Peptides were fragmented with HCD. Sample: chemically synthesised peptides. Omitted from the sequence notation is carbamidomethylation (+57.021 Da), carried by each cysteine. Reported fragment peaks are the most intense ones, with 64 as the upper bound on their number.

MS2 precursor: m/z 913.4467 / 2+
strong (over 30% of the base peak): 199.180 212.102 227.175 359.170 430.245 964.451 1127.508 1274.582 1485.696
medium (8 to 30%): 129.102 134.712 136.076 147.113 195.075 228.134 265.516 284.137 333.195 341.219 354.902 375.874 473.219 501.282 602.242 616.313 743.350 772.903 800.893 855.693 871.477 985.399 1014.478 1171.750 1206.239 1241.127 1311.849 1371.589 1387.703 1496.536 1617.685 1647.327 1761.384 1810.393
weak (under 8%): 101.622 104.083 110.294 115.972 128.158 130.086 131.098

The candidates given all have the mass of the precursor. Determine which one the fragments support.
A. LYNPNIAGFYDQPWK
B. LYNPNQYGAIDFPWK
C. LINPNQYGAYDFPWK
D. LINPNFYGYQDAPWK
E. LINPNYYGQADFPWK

D

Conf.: 99%
Assignments:
- y1, 147.113
- y2, 333.195
- y3, 430.245
- y4, 501.282
- y5, 616.313
- y8, 964.451
- y9, 1127.508
- y10, 1274.582
- y12, 1485.696
- y12^2, 743.350
- b2, 227.175
- b3, 341.219
- y1-H2O, 129.102
- y1-NH3, 130.086
- y11-NH3, 1371.589
- a2, 199.180
- internal NP, 212.102
- internal IN, 228.134
- internal PW, 284.137
- internal PNF, 359.170
- immonium Y, 136.076